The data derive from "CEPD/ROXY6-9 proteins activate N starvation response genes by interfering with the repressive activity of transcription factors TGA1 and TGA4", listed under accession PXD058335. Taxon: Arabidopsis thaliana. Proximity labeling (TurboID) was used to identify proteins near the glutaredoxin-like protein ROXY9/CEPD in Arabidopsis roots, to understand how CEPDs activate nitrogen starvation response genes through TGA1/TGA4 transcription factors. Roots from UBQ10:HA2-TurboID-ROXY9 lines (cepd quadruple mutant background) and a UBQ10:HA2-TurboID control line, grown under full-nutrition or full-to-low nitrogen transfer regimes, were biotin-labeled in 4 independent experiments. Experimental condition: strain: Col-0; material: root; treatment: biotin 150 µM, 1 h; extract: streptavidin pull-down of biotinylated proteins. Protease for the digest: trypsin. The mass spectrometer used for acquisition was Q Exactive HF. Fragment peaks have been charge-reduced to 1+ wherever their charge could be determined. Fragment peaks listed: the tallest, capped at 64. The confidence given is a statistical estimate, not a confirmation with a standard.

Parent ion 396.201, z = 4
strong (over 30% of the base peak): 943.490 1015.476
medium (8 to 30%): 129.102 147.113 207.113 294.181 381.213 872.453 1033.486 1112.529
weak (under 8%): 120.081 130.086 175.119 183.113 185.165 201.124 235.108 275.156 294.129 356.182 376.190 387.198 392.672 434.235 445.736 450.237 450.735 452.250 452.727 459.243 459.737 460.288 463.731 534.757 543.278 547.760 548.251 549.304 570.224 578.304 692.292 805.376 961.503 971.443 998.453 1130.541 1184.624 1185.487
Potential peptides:
- EVIQPTIVDPASFK + a calcium ion in place of two protons (+37.947 Da) (site open) - probable
Peaks accounted for: 1015.48 = y9, 1033.49 = b9, 381.21 = y3, 1112.53 = y10, 147.11 = y1, 207.11 = internal SF-CO, 129.10 = y1-H2O, 294.18 = y2, 130.09 = y1-NH3, 1130.54 = b10, 120.08 = imm(F), 998.45 = y9-NH3, 452.25 = y4, 547.76 = y10-H2O^2, 201.12 = a2, 434.24 = y4-H2O, 549.30 = y5, 235.11 = internal SF, 275.16 = y5^2, 548.25 = y10-NH3^2